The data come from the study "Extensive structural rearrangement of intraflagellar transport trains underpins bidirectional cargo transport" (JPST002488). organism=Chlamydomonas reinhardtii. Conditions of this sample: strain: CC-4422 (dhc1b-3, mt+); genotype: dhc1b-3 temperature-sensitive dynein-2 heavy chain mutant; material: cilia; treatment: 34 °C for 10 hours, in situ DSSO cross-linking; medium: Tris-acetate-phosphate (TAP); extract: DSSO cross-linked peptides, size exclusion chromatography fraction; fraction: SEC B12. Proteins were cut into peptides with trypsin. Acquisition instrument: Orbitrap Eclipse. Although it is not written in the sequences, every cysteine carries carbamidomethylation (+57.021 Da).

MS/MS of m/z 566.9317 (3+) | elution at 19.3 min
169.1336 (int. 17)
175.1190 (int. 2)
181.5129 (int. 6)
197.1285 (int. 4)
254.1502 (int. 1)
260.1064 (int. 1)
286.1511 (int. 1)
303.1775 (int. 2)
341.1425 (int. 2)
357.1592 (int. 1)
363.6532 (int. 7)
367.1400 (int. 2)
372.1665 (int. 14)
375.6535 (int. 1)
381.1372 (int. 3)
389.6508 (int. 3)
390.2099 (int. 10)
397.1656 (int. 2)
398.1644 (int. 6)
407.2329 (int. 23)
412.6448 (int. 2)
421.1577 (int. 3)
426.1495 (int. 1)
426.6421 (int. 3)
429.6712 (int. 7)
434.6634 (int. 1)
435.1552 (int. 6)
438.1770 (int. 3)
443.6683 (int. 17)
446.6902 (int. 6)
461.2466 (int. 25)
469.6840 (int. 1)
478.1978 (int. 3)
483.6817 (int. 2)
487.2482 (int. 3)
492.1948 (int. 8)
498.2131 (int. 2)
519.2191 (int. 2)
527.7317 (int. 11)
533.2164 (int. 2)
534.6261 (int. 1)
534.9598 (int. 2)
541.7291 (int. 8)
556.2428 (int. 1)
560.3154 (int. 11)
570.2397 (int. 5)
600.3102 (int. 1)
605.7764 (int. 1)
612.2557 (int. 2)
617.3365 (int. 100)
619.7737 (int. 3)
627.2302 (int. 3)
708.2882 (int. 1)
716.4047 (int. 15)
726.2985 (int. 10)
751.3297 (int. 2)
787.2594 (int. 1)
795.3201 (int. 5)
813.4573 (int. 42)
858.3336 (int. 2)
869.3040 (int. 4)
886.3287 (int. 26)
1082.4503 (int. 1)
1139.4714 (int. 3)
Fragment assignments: 175.1190 (y1) | 303.1775 (y2) | 390.2099 (y3) | 461.2466 (y4) | 560.3154 (y5) | 617.3365 (y6) | 716.4047 (y7) | 813.4573 (y8) | 407.2329 (y8^2) | 487.2482 (y9^2) | 260.1064 (b2) | 397.1656 (b3) | 498.2131 (b4) | 612.2557 (b5) | 726.2985 (b6) | 363.6532 (b6^2) | 886.3287 (b7) | 443.6683 (b7^2) | 492.1948 (b8^2) | 1082.4503 (b9) | 541.7291 (b9^2) | 1139.4714 (b10) | 570.2397 (b10^2) | 619.7737 (b11^2) | 286.1511 (y2-17) | 600.3102 (y6-17) | 708.2882 (b6-18) | 869.3040 (b7-17) | 434.6634 (b7-18^2) | 435.1552 (b7-17^2) | 483.6817 (b8-17^2) | 533.2164 (b9-17^2) | 858.3336 (a7) | 169.1336 (int(PV-28)) | 197.1285 (int(PV)) | 254.1502 (int(PVG)) | 357.1592 (int(CPV))
Matches: {"VCHTNNCPVGVASQR": "99%"}
Bond coverage: 13 of 14 | Measured neutral mass: 1697.773 Da | Order taken from the database: V1-C2